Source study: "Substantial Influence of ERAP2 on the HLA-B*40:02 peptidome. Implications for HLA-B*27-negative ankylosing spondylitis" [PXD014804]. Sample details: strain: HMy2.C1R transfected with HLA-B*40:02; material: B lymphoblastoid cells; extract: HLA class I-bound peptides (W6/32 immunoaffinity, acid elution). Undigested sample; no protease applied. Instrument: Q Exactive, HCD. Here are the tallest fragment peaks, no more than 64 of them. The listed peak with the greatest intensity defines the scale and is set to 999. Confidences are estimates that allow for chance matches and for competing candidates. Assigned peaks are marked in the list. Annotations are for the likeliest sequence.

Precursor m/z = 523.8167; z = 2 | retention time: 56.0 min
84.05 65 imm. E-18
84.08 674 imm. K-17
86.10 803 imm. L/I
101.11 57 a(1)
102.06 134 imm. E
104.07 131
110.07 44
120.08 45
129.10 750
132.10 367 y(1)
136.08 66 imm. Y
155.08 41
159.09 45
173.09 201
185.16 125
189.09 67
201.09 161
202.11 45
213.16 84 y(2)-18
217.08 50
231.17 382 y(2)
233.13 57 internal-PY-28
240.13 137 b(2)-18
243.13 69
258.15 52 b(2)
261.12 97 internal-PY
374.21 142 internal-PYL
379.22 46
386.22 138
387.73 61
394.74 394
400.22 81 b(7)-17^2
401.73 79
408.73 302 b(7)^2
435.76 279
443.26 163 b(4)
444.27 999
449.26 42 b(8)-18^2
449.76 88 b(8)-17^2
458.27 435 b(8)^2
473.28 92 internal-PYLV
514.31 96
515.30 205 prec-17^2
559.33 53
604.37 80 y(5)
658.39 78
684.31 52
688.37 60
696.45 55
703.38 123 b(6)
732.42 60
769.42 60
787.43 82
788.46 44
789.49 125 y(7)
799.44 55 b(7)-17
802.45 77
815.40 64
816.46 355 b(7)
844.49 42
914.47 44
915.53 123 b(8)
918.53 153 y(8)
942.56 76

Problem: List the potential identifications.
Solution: KEGKPYLVL
Assignment confidence: 0.99